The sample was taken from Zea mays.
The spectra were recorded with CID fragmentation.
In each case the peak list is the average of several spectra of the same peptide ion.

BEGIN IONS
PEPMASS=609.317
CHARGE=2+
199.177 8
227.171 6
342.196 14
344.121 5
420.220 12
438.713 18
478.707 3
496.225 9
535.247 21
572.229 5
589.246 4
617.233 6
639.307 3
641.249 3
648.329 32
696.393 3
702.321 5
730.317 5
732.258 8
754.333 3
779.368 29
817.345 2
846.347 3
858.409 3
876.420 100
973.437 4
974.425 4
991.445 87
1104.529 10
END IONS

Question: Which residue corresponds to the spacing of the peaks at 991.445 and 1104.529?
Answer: It works out to 113.084, which fits leucine or isoleucine (L/I) (residue mass 113.084).

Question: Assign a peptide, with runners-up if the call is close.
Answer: LIDPMLDC(cam)LK (confidence 99%)

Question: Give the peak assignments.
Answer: 199.177 is a2; 227.171 is b2; 342.196 is b3; 344.121 is int DPM; 420.220 is y3; 438.713 is y7^2; 496.225 is y8^2; 535.247 is y4; 617.233 is int PMLDC(cam); 648.329 is y5; 730.317 is int PMLDC(cam)L; 779.368 is y6; 858.409 is y7-18; 876.420 is y7; 973.437 is y8-18; 974.425 is y8-17; 991.445 is y8; 1104.529 is y9